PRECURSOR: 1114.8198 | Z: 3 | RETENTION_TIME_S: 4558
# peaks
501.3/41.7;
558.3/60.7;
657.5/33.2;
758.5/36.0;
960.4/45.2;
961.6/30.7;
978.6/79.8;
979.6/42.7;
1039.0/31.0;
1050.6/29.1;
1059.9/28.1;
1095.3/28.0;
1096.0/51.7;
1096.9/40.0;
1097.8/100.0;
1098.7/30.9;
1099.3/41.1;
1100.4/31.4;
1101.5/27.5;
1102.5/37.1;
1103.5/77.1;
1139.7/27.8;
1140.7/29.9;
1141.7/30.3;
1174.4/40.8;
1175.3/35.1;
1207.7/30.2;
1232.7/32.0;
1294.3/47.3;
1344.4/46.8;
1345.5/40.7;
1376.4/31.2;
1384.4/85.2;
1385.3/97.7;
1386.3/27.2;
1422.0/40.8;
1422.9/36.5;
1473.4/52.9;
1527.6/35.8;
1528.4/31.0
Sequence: EM(ox)ATWAGNWWGNGGDWAASAASAGYTVGTQPR, fairly high
Precursor mass error: -6.2 ppm | Species: Streptococcus agalactiae | Measured neutral mass: 3341.438 Da | Order taken from the database: E1-W9, W10-A20, A21-A23, G24-Y25, T29-R32
Peak assignments: 501.3 y4, 558.3 y5, 657.5 y6, 758.5 y7, 978.6 y9, 979.6 y9 M+1, 1059.9 b20-H2O²⁺ or b20-NH3²⁺, 1095.3 b21-H2O²⁺, 1140.7 y23²⁺, 1207.7 y12, 1422.0 b28²⁺

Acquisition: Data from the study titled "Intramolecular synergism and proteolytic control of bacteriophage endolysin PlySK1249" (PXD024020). The study covers Streptococcus agalactiae FSL S3-026 and Streptococcus dysgalactiae subsp. equisimilis SK1249. Proteins were digested with trypsin. Expect fragment mass errors of up to 0.5 m/z.